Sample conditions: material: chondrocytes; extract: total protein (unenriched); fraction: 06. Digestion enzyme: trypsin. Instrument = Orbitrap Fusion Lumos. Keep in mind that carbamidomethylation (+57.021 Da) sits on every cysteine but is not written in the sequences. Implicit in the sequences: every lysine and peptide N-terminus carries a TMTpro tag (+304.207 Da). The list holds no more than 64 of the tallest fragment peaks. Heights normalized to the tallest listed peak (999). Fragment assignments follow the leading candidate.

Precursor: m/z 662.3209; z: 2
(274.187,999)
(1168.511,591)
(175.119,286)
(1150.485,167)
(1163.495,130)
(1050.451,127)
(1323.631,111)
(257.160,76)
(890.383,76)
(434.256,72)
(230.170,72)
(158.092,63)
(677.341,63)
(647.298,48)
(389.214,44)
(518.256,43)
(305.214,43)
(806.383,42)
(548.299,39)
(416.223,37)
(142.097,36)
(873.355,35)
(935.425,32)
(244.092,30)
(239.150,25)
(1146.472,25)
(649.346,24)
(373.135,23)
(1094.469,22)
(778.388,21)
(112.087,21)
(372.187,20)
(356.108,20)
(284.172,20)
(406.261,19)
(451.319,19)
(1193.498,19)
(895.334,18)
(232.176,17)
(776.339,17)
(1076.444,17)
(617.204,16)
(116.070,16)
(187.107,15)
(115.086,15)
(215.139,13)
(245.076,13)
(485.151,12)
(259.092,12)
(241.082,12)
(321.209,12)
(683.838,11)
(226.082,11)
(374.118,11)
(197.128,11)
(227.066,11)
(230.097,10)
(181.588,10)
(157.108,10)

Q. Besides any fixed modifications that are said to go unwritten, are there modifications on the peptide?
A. No, nothing to report.

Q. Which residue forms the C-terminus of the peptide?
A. That is arginine (R).

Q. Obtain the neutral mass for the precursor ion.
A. Using (m/z − 1.00728) × 2, the mass is 1322.627 Da.

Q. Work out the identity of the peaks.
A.
175.12  y1
274.19  y2
389.21  y3
518.26  y4
647.30  y5
776.34  y6
890.38  y7
434.26  b1
548.30  b2
677.34  b3
806.38  b4
935.43  b5
1050.45  b6
157.11  y1-H2O
158.09  y1-NH3
257.16  y2-NH3
372.19  y3-NH3
873.36  y7-NH3
406.26  a1
649.35  a3
778.39  a4
1323.63  parent
226.08  int NE-H2O
227.07  int ED-H2O
241.08  int EE-H2O
244.09  int NE
245.08  int ED
259.09  int EE
356.11  int EED-H2O
373.14  int NEE
374.12  int EED
112.09  immonium R-NH3
305.21  tag ion

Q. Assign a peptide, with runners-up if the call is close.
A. ENEEEDVR, secure, 99%

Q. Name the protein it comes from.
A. Isoform 2 of Pericentriolar material 1 protein (Pcm1, Q9R0L6-2), residues 264 to 271.

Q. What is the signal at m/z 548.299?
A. For m/z 548.299, the assignment is b2: the first 2 residues (EN), charge 1+.

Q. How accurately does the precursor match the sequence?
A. Calculated m/z 662.3210 implies an error of -0.2 ppm.